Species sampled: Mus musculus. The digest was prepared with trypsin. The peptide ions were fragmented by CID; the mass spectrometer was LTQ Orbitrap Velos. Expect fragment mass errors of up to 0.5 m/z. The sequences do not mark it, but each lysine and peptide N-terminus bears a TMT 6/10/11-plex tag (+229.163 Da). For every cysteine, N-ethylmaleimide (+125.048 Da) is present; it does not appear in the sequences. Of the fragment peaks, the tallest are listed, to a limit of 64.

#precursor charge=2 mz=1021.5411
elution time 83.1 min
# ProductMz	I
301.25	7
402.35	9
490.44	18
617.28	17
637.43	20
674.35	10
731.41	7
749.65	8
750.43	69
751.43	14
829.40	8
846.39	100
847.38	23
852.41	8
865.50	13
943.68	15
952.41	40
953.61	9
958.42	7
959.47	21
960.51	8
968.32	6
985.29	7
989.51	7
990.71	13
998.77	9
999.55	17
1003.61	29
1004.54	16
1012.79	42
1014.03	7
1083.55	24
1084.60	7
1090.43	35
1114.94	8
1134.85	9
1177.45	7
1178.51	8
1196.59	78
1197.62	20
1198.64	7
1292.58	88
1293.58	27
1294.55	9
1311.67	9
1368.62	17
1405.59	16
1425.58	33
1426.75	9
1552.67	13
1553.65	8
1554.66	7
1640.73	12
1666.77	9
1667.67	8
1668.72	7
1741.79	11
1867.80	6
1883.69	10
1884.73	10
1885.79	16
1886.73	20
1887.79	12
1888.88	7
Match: ATSQGGDLMSDLFNK
P(correct): 99%
Elemental formula: C82[13C]8H146N20[15N]2O29S
Calculated monoisotopic mass: 2041.0556 Da
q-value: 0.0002
Stretches of unproven order: S3-Q4
Peaks accounted for:
m/z 301.25: b_1
m/z 402.35: b_2
m/z 490.44: y_2
m/z 617.28: b_4
m/z 637.43: y_3
m/z 674.35: b_5
m/z 731.41: b_6
m/z 750.43: y_4
m/z 751.43: y_4 13C
m/z 829.40: b_7-NH3
m/z 846.39: b_7
m/z 847.38: b_7 13C
m/z 865.50: y_5
m/z 952.41: y_6
m/z 953.61: y_6 13C
m/z 959.47: b_8
m/z 960.51: b_8 13C
m/z 1012.79: prec-H2O(2+)
m/z 1083.55: y_7
m/z 1084.60: y_7 13C
m/z 1090.43: b_9
m/z 1177.45: b_10
m/z 1178.51: y_8-H2O
m/z 1196.59: y_8
m/z 1197.62: y_8 13C
m/z 1292.58: b_11
m/z 1311.67: y_9
m/z 1368.62: y_10
m/z 1405.59: b_12
m/z 1425.58: y_11
m/z 1426.75: y_11 13C
m/z 1552.67: b_13
m/z 1640.73: y_13
m/z 1666.77: b_14
m/z 1667.67: b_14 13C
m/z 1741.79: y_14